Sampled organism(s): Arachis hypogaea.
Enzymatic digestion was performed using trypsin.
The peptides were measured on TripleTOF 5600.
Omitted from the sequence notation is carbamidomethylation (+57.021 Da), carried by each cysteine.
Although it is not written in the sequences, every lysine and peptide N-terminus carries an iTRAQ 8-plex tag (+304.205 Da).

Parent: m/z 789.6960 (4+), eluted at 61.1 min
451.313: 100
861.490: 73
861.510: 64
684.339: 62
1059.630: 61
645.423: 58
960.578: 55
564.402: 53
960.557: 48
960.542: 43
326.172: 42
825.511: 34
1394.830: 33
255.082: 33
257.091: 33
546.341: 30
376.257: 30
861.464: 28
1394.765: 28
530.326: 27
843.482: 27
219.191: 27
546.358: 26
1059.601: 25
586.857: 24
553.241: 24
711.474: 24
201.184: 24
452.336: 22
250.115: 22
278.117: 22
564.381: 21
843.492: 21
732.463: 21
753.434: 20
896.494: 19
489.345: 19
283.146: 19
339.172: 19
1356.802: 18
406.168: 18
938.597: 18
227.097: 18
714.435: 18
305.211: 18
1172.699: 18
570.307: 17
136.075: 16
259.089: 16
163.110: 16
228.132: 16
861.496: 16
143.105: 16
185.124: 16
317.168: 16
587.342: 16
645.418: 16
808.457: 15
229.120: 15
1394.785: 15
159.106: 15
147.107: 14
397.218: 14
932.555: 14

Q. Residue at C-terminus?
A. Lysine (K).

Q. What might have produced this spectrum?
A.
  AIGVSEVVLAINYQPEVMLNFLK [confident, 99%]

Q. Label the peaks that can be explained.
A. Imm-Y 136.075 | tag ion 305.211 | int. PEV 326.172 | int. NYQ 406.168 | y1 451.313 | b3 546.358 | y2 564.402 | b4 645.423 | int. PEVMLN 684.339 | y3 711.474 | b5-H2O 714.435 | b5 732.463 | y10-NH3²⁺ 753.434 | y4 825.511 | b6-H2O 843.492 | b6 861.496 | y5 938.597 | b7 960.557 | b8 1059.630 | b9 1172.699 | y9 1394.785

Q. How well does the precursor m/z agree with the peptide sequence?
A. Calculated m/z: 789.7054; error: -11.9 ppm.

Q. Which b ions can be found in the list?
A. b3, b4, b5, b6, b7, b8 and b9.